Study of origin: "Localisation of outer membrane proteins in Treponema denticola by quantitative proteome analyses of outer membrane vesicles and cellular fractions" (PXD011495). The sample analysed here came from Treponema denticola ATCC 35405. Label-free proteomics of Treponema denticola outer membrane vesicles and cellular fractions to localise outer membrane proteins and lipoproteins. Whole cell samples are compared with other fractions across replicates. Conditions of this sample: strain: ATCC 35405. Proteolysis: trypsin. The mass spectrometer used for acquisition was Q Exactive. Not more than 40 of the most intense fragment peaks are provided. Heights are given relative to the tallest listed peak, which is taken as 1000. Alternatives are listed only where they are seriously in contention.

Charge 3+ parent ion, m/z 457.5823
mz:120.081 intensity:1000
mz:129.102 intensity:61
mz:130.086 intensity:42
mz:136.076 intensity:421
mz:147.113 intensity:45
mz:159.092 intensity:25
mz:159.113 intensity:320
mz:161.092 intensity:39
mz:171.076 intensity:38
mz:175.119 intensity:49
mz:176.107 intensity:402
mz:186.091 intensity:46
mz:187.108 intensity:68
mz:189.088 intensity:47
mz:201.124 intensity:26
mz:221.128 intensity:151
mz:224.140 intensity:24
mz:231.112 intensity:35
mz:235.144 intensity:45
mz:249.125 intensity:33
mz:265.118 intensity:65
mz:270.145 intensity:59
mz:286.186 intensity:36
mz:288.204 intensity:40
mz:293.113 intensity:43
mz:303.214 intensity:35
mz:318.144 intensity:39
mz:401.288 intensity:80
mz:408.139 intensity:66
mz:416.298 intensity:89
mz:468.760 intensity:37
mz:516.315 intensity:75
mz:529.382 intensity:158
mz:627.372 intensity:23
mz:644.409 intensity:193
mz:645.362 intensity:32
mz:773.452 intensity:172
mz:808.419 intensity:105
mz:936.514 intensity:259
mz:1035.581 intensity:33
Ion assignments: y1 at 147.113 | y2 at 303.214 | y3 at 416.298 | y4 at 529.382 | y5 at 644.409 | y6 at 773.452 | y7 at 936.514 | y7 2+ at 468.760 | y8 at 1035.581 | b2 at 249.125 | y1-H2O at 129.102 | y1-NH3 at 130.086 | y2-NH3 at 286.186 | b2-H2O at 231.112 | b3-H2O at 318.144 | a2 at 221.128 | int(SV-CO) at 159.113 | int(TS-CO) at 161.092 | int(TS-H2O) at 171.076 | int(SV) at 187.108 | int(TS) at 189.088 | int(YE-CO) at 265.118 | int(YE) at 293.113 | int(YED) at 408.139 | immonium F at 120.081 | immonium Y at 136.076
Likeliest peptide: FTSVYEDILRK
ID confidence: confident, 99%
Mods: none
Molecular formula: C63H99N15O19
Calculated monoisotopic mass: 1369.7242 Da
Precursor error: +0.7 ppm
Intensity explained: 77%
Backbone bonds with an ion: 9 of 10
Source protein: Oligoendopeptidase F, putative (TDE_2001, Q73L64)
Species: Treponema denticola